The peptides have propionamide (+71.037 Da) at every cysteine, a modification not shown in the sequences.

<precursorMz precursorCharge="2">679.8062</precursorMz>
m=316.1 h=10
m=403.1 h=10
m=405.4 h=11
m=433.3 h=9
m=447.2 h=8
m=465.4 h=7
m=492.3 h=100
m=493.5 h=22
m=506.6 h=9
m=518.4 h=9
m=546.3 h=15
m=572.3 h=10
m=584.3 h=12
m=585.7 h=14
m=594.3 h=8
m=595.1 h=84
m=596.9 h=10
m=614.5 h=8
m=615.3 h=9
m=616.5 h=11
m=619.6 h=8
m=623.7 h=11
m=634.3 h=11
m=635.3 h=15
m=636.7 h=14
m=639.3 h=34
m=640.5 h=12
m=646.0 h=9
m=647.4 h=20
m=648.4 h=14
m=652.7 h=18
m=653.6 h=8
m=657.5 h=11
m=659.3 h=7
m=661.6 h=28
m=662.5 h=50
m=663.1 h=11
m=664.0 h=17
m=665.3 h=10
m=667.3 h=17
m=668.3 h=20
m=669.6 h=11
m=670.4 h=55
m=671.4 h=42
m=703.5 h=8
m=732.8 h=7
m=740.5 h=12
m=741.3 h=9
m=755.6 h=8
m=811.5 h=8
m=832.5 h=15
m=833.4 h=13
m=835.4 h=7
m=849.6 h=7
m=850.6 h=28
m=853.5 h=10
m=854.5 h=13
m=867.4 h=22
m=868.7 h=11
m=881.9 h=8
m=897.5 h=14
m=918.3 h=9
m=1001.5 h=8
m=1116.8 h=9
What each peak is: 492.3 y4 | 670.4 prec-H2O²⁺ | 639.3 y5 | 493.5 y4 iso1 | 867.4 b8 | 854.5 y7 | 640.5 y5 iso1 | 740.5 y6 | 1001.5 y8 | 594.3 y10²⁺
Sequences that fit:
1. GNADM[+15.9949]NTFPTFK (99%)
Elemental formula: C59H87N15O20S; Mass error: +0.4 ppm; Intensity explained: 27%; Backbone bonds with an ion: 6 of 11; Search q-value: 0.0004; From protein: ATP synthase peripheral stalk subunit F6, mitochondrial (ATP5PF, P18859); Organism: Homo sapiens; Observed mass: 1357.598 Da; Termini: one end was not made by the enzyme; Stretches of unproven order: G1-N2, A3-D4, P9-K12

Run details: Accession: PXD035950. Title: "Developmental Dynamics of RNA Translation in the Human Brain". Organism of origin: Homo sapiens. Conditions of this sample: material: neurons. Cleavage enzyme: trypsin. Data were collected with CID fragmentation on LTQ Orbitrap Velos. Fragment m/z values are accurate only to about 0.5.